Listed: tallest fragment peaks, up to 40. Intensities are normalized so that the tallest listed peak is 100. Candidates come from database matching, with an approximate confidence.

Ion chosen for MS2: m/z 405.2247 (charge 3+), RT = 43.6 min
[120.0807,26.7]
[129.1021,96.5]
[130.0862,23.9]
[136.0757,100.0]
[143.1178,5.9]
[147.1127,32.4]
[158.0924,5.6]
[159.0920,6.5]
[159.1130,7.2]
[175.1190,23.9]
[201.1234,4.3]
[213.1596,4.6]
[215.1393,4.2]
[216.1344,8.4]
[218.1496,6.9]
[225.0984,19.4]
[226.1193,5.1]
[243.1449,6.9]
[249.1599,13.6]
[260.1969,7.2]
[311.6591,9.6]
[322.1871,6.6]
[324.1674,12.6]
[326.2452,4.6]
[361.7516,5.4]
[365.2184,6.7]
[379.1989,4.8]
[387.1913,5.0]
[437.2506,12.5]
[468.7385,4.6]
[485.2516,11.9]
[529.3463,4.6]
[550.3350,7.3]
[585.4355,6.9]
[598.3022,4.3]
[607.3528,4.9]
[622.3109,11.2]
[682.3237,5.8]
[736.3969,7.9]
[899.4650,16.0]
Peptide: VSKYENKFAK (0.99)
Calculated monoisotopic mass: 1212.6503 Da
Error: +1.6 ppm
Matched intensity: 63%
Backbone bonds with an ion: 6 of 9
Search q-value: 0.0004
Precursor neutral mass: 1212.652 Da
Peak identities:
  136.0757 immonium Y
  129.1021 y1-H2O
  147.1127 y1
  120.0807 immonium F
  130.0862 y1-NH3
  899.4650 y7
  216.1344 internal SK
  736.3969 y6
  159.1130 a2
  243.1449 internal NK
  218.1496 y2
  365.2184 y3
  607.3528 y5
  379.1989 internal SKY
  201.1234 y2-NH3

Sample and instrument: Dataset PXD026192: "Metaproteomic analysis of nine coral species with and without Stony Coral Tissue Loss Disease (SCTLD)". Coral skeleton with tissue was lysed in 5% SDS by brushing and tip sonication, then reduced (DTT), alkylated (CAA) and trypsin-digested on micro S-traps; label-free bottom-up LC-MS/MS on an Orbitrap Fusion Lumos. Recorded for this sample: organism: Pseudodiploria strigosa; material: coral nubbin (tissue with skeleton). Enzyme used for proteolysis: trypsin. Data were collected on Orbitrap Fusion Lumos.